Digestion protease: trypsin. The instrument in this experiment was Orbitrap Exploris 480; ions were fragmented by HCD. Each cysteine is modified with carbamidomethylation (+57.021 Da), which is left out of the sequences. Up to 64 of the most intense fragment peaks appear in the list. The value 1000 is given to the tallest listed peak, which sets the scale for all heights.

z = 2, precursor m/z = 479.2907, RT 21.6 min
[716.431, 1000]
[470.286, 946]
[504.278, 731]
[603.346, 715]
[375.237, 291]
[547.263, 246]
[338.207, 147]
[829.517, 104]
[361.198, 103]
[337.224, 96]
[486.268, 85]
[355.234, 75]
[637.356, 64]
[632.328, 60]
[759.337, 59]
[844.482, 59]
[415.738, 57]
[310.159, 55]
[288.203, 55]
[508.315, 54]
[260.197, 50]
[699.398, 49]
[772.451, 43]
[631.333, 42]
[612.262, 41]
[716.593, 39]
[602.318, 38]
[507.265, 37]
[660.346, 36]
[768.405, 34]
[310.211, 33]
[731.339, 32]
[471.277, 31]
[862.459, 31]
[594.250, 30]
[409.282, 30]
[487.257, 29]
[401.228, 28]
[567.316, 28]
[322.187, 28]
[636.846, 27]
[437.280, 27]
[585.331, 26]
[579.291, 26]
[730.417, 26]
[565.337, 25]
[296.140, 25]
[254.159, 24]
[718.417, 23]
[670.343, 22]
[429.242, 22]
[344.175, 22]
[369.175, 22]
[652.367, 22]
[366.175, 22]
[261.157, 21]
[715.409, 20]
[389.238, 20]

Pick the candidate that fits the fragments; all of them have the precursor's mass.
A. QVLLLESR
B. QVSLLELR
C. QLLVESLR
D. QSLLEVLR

The answer is QLLVESLR, option C. Count the b and y ions that match: 2 for A, 2 for B, 7 for C and 2 for D.

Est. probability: 99%
Fragment annotation: 288.203 y2 | 337.224 b3-18 | 338.207 b3-17 | 355.234 b3 | 375.237 y3 | 437.280 b4-17 | 470.286 precursor-18^2+ | 486.268 y4-18 | 504.278 y4 | 565.337 b5-18 | 585.331 y5-18 | 603.346 y5 | 652.367 b6-18 | 699.398 y6-17 | 716.431 y6 | 829.517 y7